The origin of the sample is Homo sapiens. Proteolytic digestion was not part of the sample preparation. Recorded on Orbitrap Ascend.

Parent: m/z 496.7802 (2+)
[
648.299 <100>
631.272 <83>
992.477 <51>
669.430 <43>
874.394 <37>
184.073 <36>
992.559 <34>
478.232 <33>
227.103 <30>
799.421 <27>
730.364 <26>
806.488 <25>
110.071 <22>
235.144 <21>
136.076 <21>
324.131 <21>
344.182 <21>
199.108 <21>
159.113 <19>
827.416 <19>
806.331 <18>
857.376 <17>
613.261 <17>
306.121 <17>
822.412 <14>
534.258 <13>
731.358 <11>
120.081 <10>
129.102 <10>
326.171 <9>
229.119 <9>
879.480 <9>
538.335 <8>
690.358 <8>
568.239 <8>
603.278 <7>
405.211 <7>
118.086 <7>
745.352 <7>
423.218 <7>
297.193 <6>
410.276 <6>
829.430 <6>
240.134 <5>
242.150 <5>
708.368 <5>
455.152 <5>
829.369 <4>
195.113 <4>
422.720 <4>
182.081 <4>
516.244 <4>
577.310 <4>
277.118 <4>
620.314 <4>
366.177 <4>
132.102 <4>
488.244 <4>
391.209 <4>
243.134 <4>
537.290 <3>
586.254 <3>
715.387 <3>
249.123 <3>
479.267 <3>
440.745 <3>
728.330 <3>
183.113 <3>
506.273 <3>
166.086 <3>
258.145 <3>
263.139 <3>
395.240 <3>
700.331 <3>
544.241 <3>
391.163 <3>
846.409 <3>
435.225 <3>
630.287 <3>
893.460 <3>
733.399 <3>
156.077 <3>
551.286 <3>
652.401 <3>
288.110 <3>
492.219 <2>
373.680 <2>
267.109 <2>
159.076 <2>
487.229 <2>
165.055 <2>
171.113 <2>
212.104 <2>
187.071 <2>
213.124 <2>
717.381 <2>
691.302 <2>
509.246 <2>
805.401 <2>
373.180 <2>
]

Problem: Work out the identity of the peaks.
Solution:
- imm. H, 110.071
- y1, 132.102
- a2, 159.076
- b2, 187.071
- y2-18, 242.150
- y2-17, 243.134
- b3-18, 306.121
- b3, 324.131
- b8-17^2, 422.720
- b5, 492.219
- b6, 620.314
- y6-17, 652.401
- y6, 669.430
- b7-18, 715.387
- b7, 733.399
- y7, 806.488
- precursor, 992.559

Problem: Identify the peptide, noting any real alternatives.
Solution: GEHPAKLQL
ID confidence: near certain
Probably co-isolated: KEFENPEV, 2+, precursor 496.24. Ions: y1 118.086, b2 258.145, y3 344.182, b3 405.211, b4 534.258, b5 648.299, b6 745.352, b7 874.394